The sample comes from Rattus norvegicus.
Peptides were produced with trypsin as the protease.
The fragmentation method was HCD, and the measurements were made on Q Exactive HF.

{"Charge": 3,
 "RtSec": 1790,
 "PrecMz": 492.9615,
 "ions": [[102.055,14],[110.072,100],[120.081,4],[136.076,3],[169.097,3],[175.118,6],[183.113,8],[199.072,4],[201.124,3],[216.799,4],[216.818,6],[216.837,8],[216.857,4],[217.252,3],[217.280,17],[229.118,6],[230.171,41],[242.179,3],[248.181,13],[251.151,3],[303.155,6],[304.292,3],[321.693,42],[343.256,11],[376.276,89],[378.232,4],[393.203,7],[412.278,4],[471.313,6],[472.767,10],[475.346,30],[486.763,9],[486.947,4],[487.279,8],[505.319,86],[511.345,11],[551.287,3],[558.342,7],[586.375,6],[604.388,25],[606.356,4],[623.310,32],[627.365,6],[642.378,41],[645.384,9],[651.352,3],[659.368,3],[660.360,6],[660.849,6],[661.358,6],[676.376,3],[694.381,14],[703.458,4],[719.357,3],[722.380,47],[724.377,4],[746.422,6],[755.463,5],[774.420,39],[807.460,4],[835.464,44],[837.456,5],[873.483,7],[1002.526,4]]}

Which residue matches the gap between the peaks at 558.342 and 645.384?
The interval measures 87.042 and matches serine (S), residue mass 87.032.

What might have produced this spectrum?
[TMT6plex]-LQSSEVEVK[TMT6plex] [99%]

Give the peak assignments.
  376.276 y1
  475.346 y2
  604.388 y3
  703.458 y4
  343.256 b1
  471.313 b2
  558.342 b3
  645.384 b4
  774.420 b5
  873.483 b6
  1002.526 b7
  586.375 y3-H2O
  627.365 b4-H2O
  746.422 a5
  487.279 parent-NH3^3
  102.055 imm E
  230.171 whole tag